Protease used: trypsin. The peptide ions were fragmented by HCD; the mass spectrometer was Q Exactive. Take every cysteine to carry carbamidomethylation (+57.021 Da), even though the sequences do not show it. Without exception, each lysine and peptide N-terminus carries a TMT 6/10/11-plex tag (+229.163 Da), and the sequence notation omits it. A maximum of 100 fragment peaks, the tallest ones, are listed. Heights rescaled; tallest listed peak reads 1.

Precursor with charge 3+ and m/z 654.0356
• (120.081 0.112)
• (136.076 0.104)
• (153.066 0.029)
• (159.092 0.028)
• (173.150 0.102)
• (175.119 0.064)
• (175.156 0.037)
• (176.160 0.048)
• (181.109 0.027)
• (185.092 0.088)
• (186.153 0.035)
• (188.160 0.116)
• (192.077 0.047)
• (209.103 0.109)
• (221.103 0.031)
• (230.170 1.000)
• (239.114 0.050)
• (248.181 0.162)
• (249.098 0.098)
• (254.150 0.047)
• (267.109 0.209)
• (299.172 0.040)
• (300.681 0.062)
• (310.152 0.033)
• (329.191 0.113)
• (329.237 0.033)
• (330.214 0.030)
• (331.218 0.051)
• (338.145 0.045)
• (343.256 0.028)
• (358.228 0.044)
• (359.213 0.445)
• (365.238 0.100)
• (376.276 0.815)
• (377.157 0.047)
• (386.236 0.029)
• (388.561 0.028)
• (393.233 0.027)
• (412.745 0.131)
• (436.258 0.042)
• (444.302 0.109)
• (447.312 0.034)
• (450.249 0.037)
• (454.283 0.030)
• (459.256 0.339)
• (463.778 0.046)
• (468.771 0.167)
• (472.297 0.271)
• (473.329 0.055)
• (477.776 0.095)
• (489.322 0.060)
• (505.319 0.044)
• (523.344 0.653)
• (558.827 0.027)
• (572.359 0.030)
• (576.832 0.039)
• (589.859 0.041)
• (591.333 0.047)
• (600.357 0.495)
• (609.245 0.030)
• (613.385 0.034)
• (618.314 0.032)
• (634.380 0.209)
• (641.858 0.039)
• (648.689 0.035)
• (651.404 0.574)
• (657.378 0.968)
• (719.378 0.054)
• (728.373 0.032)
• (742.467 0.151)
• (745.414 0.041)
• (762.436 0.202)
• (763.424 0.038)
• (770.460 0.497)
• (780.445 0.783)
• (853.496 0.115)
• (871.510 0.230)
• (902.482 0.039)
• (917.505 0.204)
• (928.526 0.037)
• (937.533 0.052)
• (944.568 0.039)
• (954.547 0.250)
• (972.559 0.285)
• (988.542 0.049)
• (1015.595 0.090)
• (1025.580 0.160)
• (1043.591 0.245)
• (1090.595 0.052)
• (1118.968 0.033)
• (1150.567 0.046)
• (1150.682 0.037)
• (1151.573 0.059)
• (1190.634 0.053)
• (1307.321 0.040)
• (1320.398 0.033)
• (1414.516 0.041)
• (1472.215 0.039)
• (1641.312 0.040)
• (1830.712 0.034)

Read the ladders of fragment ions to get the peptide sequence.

The precursor sits at m/z 654.0356 with charge 3+, so the neutral mass is 1959.085 Da.

The y series goes from the C-terminus, and its starting value is water plus a proton (19.018):
y1 376.276: +357.258 = K(+229.16)
y2 523.344: +147.068 = F
y3 651.404: +128.060 = Q
y4 780.445: +129.041 = E
y5 917.505: +137.060 = H
y6 988.542: +71.037 = A
y8 1190.634: +202.092 = a gap, perhaps A + M, or T + T
Going from the last y ion to the whole peptide (MH+): 769.46 = residues left unassigned

b ions, from the N-terminus, starting at a proton (1.007):
b1 359.213: +358.206 = E with the terminal +229.16
b2 472.297: +113.084 = L/I
b3 600.357: +128.060 = Q
b4 657.378: +57.021 = G
b5 770.460: +113.082 = L/I
b6 871.510: +101.050 = T
b7 972.559: +101.049 = T
b8 1043.591: +71.032 = A

Sequence matched: EIQGLTTAHEQFK (theoretical mass 1959.083 Da). The ladders do not distinguish L from I.

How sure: 99%
Annotation: 120.08 -> Imm-F, 181.11 -> internal-AH-28, 209.10 -> internal-AH, 230.17 -> whole tag, 239.11 -> internal-HE-28, 249.10 -> internal-HE-18, 267.11 -> internal-HE, 299.17 -> internal-IQG, 310.15 -> internal-TAH, 331.22 -> a1, 338.15 -> internal-AHE, 359.21 -> b1, 376.28 -> y1, 444.30 -> a2, 450.25 -> y5-18^2, 454.28 -> b2-18, 459.26 -> y5^2, 472.30 -> b2, 523.34 -> y2, 572.36 -> a3, 600.36 -> b3, 634.38 -> y3-17, 651.40 -> y3, 657.38 -> b4, 719.38 -> b11^2, 742.47 -> a5, 762.44 -> y4-18, 763.42 -> y4-17, 770.46 -> b5, 780.45 -> y4, 853.50 -> b6-18, 871.51 -> b6, 917.51 -> y5, 944.57 -> a7, 954.55 -> b7-18, 972.56 -> b7, 988.54 -> y6, 1015.60 -> a8, 1025.58 -> b8-18, 1043.59 -> b8, 1190.63 -> y8